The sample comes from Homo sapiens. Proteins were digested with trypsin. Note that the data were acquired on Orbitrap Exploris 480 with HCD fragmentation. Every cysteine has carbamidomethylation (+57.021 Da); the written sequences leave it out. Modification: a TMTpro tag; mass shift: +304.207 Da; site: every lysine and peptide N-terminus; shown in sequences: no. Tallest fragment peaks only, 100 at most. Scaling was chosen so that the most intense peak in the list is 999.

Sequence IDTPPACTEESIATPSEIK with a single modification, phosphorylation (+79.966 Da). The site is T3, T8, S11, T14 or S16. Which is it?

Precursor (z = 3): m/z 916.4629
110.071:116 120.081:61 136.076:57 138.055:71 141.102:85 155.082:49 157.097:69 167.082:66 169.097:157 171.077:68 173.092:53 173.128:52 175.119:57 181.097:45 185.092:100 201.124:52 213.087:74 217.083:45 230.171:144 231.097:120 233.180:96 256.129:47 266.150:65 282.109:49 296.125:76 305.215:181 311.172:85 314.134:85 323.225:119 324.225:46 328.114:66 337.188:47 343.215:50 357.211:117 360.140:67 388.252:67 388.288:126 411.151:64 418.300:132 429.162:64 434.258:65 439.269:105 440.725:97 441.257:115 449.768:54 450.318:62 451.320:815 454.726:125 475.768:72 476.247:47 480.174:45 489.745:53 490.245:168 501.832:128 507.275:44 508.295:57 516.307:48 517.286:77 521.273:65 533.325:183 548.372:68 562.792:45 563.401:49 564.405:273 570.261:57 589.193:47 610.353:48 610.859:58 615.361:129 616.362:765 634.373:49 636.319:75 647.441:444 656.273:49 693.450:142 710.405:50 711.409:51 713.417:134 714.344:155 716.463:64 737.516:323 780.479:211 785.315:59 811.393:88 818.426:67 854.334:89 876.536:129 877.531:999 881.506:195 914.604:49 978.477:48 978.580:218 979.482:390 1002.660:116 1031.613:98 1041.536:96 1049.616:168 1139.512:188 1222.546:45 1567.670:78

Supporting ion data: b3 at 714.344, b6 at 979.482 and b7 at 1139.512. Fit: T3, not T8. The ion evidence from b3 at 714.344, b6 at 979.482 and b7 at 1139.512 matches a modified T3 and not a modification on S11. ion(s): y6 at 978.580, b6 at 979.482 and b7 at 1139.512 | fits: T3 | does not fit: T14. The site is T3: IDT[Phospho]PPACTEESIATPSEIK.

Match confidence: 0.99
Explained peaks: 451.320 [y1]; 564.405 [y2]; 693.450 [y3]; 780.479 [y4]; 877.531 [y5]; 439.269 [y5^2]; 978.580 [y6]; 1049.616 [y7]; 418.300 [b1]; 533.325 [b2]; 714.344 [b3]; 811.393 [b4]; 979.482 [b6]; 1139.512 [b7]; 1031.613 [y7-18]; 516.307 [y7-18^2]; 616.362 [b3-98]; 713.417 [b4-98]; 881.506 [b6-98]; 1041.536 [b7-98]; 1222.546 [b8-18]; 1567.670 [b11-18]; 141.102 [PA-28 internal]; 155.082 [AT-18 internal]; 157.097 [PS-28 internal]; 167.082 [PS-18 internal]; 169.097 [PA internal]; 173.092 [AT internal]; 173.128 [SI-28 internal]; 185.092 [PS internal]; 201.124 [SI internal]; 213.087 [TE-18 internal]; 217.083 [ES internal]; 231.097 [TE internal]; 266.150 [PPA internal]; 296.125 [PSE-18 internal]; 314.134 [PSE internal]; 360.140 [TEE internal]; 656.273 [PPACTE internal]; 305.215 [whole tag]